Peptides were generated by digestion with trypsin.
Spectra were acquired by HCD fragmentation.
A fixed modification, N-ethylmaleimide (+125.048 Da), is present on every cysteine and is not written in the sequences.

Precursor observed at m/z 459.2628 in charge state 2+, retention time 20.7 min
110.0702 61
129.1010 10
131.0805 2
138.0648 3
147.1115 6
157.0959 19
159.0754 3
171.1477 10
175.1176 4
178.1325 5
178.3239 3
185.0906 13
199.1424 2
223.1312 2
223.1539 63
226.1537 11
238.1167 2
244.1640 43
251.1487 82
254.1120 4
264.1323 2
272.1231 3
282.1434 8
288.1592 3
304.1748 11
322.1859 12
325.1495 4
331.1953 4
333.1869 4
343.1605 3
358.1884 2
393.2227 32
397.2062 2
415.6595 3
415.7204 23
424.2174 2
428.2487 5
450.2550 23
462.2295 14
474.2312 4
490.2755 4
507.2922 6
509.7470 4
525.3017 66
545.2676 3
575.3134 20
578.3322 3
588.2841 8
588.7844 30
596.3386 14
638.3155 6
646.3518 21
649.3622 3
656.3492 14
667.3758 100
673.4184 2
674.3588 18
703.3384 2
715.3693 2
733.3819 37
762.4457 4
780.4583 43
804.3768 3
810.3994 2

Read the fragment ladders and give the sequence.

The precursor ion at m/z 459.2628 carries charge 2+, so its neutral mass is 916.511 Da.

In the y series, reading runs from the C-terminus and begins at water plus a proton (19.018):
y1 147.1115: +128.0937 = K
y2 244.1640: +97.0525 = P
y3 331.1953: +87.0313 = S
y4 428.2487: +97.0534 = P
y5 525.3017: +97.0530 = P
y6 596.3386: +71.0369 = A
y7 667.3758: +71.0372 = A
y8 780.4583: +113.0825 = L/I
Interval from the last y ion to the full peptide (MH+): 137.06 = H

The b ladder begins at 1.007 (a proton) and is read from the N-terminus:
b2 251.1487: +250.1414 = a gap (could be H + L/I, in either order)
b3 322.1859: +71.0372 = A
b4 393.2227: +71.0368 = A
b5 490.2755: +97.0528 = P
b7 674.3588: +184.0833 = a gap (could be P + S, in either order)
Going from the last b ion to the whole peptide (MH+ minus water): 225.15 = a gap (could be K + P, in either order)

With a calculated mass of 916.513 Da, HLAAPPSPK is the matched peptide. The mass differences alone cannot distinguish L from I.

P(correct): 99%
Explained peaks: 147.1115 [y1], 244.1640 [y2], 331.1953 [y3], 428.2487 [y4], 525.3017 [y5], 596.3386 [y6], 667.3758 [y7], 780.4583 [y8], 251.1487 [b2], 322.1859 [b3], 393.2227 [b4], 490.2755 [b5], 674.3588 [b7], 129.1010 [y1-H2O], 226.1537 [y2-H2O], 507.2922 [y5-H2O], 578.3322 [y6-H2O], 649.3622 [y7-H2O], 762.4457 [y8-H2O], 304.1748 [b3-H2O], 656.3492 [b7-H2O], 223.1539 [a2], 450.2550 [prec-H2O++], 157.0959 [internal PS-CO], 185.0906 [internal PS], 264.1323 [internal PPS-H2O], 282.1434 [internal PPS], 110.0702 [imm. H]